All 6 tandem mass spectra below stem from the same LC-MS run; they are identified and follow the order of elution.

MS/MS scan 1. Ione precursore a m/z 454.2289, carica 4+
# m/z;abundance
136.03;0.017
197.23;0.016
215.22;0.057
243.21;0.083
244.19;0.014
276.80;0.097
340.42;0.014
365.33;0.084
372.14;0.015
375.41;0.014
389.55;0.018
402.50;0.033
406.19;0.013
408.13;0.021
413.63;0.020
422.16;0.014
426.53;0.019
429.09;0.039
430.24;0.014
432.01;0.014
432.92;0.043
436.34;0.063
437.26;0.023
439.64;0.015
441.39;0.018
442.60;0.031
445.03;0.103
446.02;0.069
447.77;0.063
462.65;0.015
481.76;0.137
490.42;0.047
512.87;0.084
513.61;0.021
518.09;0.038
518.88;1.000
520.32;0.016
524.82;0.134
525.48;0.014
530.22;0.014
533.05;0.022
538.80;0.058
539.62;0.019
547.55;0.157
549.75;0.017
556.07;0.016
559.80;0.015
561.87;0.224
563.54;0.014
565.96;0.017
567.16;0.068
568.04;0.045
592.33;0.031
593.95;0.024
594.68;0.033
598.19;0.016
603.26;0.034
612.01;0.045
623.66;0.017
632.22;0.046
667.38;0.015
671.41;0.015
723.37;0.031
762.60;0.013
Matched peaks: {"y4^2": 276.80, "y8^2": 490.42, "y9^2": 547.55, "y9^3": 365.33, "y10^2": 612.01, "y13^3": 524.82, "b2": 243.21, "b4": 429.09, "b5": 592.33, "y13-H2O^3": 518.88, "y14-H2O^3": 561.87, "b4 13C": 430.24}
Possible peptides: {"LEEGYENALKDYNKK": "99%"}

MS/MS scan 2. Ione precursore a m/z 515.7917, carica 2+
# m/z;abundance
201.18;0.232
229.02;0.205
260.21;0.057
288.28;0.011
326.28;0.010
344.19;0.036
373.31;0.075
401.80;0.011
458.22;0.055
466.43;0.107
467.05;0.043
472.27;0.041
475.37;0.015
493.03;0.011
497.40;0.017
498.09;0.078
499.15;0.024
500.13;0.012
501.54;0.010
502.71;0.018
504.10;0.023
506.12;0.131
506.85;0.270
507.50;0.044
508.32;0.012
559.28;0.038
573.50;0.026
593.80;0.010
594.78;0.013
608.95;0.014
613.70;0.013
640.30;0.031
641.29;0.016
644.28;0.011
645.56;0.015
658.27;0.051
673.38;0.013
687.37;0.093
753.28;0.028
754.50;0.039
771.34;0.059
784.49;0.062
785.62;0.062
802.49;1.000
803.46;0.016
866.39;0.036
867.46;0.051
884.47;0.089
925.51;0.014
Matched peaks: {"y2": 260.21, "y3": 373.31, "y4": 472.27, "y5": 573.50, "y6": 687.37, "y7": 802.49, "b2": 229.02, "b3": 344.19, "b4": 458.22, "b5": 559.28, "b6": 658.27, "b7": 771.34, "b8": 884.47, "y7-H2O": 784.49, "b6-H2O": 640.30, "b7-NH3": 754.50, "b8-H2O": 866.39, "b8-NH3": 867.46, "a2": 201.18, "p-H2O^2": 506.85, "y7 13C": 803.46}
Possible peptides: {"DIDNTVILK": "99%"}

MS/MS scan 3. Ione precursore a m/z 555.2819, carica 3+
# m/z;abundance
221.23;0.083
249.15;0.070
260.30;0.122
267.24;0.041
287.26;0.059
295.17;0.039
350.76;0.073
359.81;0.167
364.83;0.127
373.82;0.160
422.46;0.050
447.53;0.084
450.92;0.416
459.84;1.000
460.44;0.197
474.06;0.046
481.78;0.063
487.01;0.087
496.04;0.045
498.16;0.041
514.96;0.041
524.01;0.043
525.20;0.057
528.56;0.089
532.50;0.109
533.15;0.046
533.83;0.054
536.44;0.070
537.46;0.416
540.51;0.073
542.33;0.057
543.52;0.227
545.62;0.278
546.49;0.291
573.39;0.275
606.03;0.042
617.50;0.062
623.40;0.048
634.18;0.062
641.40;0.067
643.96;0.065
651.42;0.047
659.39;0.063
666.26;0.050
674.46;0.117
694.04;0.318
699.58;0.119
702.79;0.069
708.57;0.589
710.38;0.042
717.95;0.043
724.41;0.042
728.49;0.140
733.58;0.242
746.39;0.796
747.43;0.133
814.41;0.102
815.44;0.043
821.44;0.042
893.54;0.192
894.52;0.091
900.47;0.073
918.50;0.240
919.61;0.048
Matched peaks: {"y2": 260.30, "y5": 573.39, "y5^2": 287.26, "y6": 674.46, "y7": 821.44, "y8": 918.50, "y8^2": 459.84, "y13^2": 708.57, "b2": 249.15, "b7": 746.39, "b7^2": 373.82, "b8^2": 422.46, "b10^2": 546.49, "y8-H2O^2": 450.92, "y13-H2O^2": 699.58, "b5-H2O": 542.33, "b7-H2O^2": 364.83, "b9-H2O^2": 487.01, "b10-H2O^2": 537.46, "b13-H2O^2": 694.04, "a2": 221.23, "b7 13C": 747.43, "y8 13C": 919.61}
Possible peptides: {"TFSSHSVPFTPTDLK": "90%"}

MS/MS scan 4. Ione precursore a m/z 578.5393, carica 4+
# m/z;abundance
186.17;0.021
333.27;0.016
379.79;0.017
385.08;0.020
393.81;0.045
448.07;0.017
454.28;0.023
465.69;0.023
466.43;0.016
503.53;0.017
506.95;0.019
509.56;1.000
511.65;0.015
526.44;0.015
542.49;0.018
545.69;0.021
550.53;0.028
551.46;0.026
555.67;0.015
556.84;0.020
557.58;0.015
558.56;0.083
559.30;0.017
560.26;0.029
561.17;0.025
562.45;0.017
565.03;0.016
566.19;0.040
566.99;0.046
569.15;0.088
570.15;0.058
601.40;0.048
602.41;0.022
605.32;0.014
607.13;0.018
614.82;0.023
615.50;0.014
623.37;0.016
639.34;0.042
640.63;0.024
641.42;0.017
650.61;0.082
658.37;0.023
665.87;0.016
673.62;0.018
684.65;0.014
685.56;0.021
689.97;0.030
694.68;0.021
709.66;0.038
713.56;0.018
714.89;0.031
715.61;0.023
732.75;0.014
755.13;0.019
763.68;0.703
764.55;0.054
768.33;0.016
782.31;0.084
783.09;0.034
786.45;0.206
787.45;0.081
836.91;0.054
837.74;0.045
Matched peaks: {"y10^2": 550.53, "y11^2": 614.82, "y12^2": 650.61, "y13^2": 714.89, "y14^2": 763.68, "y14^3": 509.56, "y15^2": 836.91, "y15^3": 558.56, "b6": 639.34, "b7": 786.45, "y5-NH3": 454.28, "b7 13C": 787.45}
Possible peptides: {"GKPNELFPEAEFESHQLPGGK": "90%"}

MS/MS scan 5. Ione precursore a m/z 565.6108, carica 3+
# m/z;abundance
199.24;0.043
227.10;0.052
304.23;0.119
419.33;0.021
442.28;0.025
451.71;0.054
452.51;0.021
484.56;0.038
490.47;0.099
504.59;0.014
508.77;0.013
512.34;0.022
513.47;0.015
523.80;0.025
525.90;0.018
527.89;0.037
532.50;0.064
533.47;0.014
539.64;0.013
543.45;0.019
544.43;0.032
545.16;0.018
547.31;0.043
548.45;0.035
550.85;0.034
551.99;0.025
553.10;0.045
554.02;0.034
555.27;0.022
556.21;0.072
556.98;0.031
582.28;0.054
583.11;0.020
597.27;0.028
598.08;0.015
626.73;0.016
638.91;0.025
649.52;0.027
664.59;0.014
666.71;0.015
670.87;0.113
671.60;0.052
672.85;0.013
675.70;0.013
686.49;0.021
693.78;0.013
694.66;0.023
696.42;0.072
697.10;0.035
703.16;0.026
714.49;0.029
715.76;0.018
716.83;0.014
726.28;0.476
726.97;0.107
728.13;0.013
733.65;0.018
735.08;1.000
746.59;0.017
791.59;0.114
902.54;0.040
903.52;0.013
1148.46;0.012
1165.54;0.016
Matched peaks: {"y2": 304.23, "y3": 419.33, "y4": 532.50, "y7^2": 442.28, "y9^2": 597.27, "y10^2": 670.87, "y11^2": 735.08, "y11^3": 490.47, "y12^2": 791.59, "b2": 227.10, "b5": 649.52, "b9^2": 582.28, "b10^2": 638.91, "b11^2": 696.42, "a2": 199.24, "y11-H2O^2 or y11-NH3^2": 726.28, "y4 13C": 533.47}
Possible peptides: {"IIQM[Oxidation]FYHDVLDER": "99%"}

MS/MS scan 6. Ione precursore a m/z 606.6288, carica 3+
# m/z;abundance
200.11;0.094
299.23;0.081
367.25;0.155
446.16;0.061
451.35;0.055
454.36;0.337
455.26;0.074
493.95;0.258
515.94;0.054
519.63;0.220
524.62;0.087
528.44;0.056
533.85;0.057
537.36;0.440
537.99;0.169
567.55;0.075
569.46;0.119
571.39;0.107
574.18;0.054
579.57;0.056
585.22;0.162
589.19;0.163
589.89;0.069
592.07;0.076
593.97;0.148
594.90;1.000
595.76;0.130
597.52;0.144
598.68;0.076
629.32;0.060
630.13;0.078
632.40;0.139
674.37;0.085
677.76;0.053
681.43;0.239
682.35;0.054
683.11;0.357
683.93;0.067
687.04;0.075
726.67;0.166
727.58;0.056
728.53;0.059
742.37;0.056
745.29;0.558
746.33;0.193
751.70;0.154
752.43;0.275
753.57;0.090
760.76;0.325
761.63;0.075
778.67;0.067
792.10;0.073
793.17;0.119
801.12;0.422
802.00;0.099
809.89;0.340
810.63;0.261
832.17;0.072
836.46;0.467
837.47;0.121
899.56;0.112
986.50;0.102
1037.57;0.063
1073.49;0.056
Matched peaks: {"y3": 367.25, "y4": 454.36, "y6": 681.43, "y7": 752.43, "y8": 899.56, "y9": 986.50, "y9^2": 493.95, "y10": 1073.49, "y10^2": 537.36, "y11^2": 593.97, "y12^2": 629.32, "y13^2": 687.04, "y14^2": 760.76, "y15^2": 809.89, "b2": 200.11, "b3": 299.23, "b4": 446.16, "b6": 632.40, "b10^2": 533.85, "b11^2": 569.46, "b13^2": 683.11, "b14^2": 726.67, "b16^2": 836.46, "y10-H2O^2": 528.44, "y15-H2O^2": 801.12, "b9-H2O^2": 451.35, "y4 13C": 455.26, "y6 13C": 682.35, "y7 13C": 753.57}
Possible peptides: {"AQVFDALSSM[Oxidation]ANISGYK": "99%"}

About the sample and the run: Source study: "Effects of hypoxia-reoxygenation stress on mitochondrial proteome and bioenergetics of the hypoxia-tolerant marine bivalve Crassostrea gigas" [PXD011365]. The sample analysed here came from Magallana gigas. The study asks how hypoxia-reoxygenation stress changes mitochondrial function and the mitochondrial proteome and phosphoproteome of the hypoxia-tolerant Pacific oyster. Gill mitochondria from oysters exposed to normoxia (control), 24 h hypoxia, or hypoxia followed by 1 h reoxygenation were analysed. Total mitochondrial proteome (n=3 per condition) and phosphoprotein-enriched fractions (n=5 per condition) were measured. Conditions of this sample: material: gill mitochondria. Enzyme: trypsin. Fragmentation: CID. Fragment m/z values are accurate only to about 0.5.